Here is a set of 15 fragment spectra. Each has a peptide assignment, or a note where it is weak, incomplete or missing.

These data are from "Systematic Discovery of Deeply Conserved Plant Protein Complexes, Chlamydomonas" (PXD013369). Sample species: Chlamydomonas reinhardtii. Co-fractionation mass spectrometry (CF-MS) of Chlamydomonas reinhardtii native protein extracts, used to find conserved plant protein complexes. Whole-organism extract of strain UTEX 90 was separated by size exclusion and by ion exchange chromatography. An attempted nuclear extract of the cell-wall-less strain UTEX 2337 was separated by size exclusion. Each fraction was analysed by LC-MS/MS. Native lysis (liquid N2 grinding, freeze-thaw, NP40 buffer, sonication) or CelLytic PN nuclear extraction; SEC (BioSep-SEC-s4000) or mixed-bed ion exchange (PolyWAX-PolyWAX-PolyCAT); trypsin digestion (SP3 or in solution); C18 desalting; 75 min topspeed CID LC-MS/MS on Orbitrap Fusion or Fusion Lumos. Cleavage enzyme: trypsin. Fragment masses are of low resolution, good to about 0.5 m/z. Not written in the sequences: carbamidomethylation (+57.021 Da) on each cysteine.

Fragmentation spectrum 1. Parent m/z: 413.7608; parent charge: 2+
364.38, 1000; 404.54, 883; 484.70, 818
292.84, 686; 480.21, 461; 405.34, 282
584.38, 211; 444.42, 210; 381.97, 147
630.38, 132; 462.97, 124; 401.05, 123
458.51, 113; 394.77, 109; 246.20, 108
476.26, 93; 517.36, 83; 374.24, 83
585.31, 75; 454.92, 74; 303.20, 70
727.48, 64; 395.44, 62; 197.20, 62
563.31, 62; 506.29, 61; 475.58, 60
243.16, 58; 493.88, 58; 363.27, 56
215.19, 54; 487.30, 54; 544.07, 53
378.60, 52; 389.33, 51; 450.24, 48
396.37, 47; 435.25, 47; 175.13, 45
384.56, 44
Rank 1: VPLQTLR, fair, 80%
Neutral mass: 825.507 Da
Explained peaks:
  175.13 y1
  197.20 b2
  364.38 y6++
  389.33 y3
  404.54 precursor-H2O++
  517.36 y4
  630.38 y5
  727.48 y6

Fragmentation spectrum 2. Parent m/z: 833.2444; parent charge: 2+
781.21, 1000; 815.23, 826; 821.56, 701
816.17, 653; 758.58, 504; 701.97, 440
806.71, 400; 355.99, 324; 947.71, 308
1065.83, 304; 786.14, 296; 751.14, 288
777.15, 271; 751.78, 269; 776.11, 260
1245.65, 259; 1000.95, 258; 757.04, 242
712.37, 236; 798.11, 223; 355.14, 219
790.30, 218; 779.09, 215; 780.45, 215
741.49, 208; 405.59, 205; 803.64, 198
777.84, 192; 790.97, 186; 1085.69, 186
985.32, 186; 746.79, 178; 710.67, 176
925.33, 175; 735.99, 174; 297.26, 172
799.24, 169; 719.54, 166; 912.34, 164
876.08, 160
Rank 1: unknown
Neutral mass: 1664.474 Da

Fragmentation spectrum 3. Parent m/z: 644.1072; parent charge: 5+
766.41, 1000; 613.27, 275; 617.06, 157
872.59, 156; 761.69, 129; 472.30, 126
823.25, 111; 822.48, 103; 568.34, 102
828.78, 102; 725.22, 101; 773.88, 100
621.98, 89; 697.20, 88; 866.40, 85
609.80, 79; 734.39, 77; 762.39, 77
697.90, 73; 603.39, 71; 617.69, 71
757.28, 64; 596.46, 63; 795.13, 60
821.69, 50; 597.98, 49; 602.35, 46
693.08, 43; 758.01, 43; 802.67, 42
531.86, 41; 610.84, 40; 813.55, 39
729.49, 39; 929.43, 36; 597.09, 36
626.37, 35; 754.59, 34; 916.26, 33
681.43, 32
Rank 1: GVFQHDAGSGGDKQHASQPHLNLTMMPNNK, good, 90%
Protein: 3-hydroxybutyryl-CoA dehydrogenase (CHLRE_12g534350v5, A0A2K3D509)
Location: 279-308
Neutral mass: 3215.500 Da
Explained peaks:
  472.30 y4
  603.39 y5
  697.20 y18+++
  734.39 y6
  761.69 b15++
  828.78 b24+++

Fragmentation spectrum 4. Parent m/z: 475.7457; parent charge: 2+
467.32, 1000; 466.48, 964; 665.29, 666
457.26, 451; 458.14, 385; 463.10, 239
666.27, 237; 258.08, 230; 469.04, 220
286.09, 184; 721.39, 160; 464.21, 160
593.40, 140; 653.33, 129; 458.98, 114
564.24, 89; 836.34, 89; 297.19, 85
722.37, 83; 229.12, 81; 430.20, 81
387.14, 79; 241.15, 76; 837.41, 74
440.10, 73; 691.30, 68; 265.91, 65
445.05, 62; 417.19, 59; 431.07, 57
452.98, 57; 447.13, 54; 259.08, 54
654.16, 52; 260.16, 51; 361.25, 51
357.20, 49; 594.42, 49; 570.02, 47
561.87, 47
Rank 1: no peptide assigned
Neutral mass: 949.477 Da

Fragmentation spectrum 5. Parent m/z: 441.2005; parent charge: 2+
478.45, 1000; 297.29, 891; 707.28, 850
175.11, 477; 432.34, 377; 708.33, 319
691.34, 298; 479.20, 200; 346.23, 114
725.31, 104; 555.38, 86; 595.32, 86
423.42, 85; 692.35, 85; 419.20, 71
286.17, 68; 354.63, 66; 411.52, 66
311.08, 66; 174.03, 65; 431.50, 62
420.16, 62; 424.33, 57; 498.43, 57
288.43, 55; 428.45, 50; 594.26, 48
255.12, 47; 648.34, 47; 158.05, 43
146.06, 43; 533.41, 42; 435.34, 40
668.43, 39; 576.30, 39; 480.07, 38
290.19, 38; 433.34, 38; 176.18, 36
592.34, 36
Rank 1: no confident match
Neutral mass: 880.386 Da

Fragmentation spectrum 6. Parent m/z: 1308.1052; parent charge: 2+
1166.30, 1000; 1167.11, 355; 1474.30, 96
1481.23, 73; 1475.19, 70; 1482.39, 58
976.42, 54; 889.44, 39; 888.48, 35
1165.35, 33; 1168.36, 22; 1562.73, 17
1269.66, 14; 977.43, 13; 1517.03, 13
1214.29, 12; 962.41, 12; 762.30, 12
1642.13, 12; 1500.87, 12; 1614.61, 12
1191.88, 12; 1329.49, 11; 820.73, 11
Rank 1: not identified
Neutral mass: 2614.196 Da

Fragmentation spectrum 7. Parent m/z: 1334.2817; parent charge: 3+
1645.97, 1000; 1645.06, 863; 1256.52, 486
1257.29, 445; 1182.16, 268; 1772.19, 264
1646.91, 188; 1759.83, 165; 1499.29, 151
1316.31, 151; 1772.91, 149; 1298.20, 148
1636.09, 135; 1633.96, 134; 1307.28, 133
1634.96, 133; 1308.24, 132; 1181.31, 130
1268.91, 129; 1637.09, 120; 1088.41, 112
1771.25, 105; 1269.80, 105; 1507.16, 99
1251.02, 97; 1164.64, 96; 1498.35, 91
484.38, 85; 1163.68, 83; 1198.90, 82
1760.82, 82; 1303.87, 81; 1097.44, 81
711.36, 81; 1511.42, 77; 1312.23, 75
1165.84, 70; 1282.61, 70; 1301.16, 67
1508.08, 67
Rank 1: no peptide assigned
Neutral mass: 3999.823 Da

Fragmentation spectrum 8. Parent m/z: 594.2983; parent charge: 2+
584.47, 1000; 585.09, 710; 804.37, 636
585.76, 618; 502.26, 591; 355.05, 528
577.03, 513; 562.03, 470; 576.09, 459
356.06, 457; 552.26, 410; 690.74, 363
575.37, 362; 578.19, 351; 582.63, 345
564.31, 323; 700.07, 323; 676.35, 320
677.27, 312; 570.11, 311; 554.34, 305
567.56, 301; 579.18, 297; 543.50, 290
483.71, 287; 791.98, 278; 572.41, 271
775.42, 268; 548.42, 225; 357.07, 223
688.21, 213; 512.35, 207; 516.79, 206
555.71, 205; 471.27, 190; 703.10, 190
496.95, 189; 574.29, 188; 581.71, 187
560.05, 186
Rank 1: LAAQQAEAEEK, tentative, 40%
Neutral mass: 1186.582 Da
Explained peaks:
  502.26 y9++
  512.35 b5
  585.09 precursor-H2O++
  676.35 y6
  804.37 y7

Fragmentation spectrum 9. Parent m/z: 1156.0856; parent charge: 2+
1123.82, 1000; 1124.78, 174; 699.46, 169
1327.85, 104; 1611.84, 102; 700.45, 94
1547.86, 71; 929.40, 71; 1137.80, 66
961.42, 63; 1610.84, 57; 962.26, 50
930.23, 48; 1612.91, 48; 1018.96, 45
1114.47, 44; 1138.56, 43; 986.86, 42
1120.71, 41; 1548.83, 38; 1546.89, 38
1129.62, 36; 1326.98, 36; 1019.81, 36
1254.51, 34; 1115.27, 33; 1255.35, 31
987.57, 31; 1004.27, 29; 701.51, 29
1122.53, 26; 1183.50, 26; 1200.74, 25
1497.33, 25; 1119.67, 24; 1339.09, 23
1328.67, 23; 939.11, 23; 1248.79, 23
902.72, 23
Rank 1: no confident match
Neutral mass: 2310.157 Da

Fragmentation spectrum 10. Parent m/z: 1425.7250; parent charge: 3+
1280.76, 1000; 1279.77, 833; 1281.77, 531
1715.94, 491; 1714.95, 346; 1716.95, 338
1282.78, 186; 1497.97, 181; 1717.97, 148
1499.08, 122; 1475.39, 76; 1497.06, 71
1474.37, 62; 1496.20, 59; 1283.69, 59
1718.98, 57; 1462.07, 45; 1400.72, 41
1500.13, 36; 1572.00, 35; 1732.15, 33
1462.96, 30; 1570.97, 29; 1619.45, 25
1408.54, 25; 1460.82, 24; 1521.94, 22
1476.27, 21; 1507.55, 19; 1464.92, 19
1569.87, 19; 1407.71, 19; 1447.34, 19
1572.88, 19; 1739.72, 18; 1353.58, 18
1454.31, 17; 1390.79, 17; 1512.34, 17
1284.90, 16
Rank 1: unidentified
Neutral mass: 4274.153 Da

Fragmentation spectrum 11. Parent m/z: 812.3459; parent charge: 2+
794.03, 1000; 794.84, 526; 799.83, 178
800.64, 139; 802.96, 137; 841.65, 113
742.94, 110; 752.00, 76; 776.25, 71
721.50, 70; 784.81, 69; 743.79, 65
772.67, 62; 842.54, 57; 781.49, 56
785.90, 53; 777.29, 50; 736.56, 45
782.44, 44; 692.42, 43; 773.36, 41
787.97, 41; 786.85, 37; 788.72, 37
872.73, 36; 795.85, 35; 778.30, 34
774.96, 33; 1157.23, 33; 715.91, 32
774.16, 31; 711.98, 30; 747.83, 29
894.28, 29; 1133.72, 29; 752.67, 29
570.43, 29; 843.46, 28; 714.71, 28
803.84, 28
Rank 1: not identified
Neutral mass: 1622.677 Da

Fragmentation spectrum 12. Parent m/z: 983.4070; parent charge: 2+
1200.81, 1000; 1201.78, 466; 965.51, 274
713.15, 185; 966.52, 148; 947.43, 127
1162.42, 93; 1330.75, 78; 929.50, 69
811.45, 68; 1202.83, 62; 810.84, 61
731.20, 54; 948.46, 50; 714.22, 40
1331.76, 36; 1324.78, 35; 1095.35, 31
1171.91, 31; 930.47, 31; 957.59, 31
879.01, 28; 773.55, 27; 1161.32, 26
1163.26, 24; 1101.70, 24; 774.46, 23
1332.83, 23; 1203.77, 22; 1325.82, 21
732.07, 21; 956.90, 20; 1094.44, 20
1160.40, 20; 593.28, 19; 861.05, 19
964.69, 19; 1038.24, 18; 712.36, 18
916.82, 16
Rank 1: unassigned
Neutral mass: 1964.799 Da

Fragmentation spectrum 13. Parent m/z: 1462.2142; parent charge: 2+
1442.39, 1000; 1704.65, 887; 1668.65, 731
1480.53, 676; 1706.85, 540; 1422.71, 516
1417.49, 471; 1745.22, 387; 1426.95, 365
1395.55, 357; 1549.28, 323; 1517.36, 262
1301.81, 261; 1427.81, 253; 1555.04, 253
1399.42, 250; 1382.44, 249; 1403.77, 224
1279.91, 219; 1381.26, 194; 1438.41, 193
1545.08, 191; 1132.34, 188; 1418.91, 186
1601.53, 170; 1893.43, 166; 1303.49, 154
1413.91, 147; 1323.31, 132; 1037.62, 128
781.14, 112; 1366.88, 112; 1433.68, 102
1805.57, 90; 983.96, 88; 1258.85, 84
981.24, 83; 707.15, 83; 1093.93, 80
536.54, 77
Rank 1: no peptide assigned
Neutral mass: 2922.414 Da

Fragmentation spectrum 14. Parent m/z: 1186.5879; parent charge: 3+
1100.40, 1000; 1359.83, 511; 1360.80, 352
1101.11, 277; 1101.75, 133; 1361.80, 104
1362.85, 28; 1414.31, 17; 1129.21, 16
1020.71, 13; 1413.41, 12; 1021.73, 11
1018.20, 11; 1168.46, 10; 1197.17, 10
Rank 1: not identified
Neutral mass: 3556.742 Da

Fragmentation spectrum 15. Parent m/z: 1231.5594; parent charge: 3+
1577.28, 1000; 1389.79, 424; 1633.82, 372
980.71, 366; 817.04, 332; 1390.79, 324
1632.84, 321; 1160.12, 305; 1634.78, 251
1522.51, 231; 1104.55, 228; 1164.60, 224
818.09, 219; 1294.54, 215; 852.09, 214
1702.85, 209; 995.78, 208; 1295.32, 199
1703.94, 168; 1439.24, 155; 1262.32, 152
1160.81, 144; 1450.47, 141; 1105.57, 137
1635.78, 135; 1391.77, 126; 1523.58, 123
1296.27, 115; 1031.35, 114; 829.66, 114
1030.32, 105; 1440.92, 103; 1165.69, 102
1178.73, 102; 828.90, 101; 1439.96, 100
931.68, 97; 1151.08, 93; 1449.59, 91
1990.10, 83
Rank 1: no confident match
Neutral mass: 3691.656 Da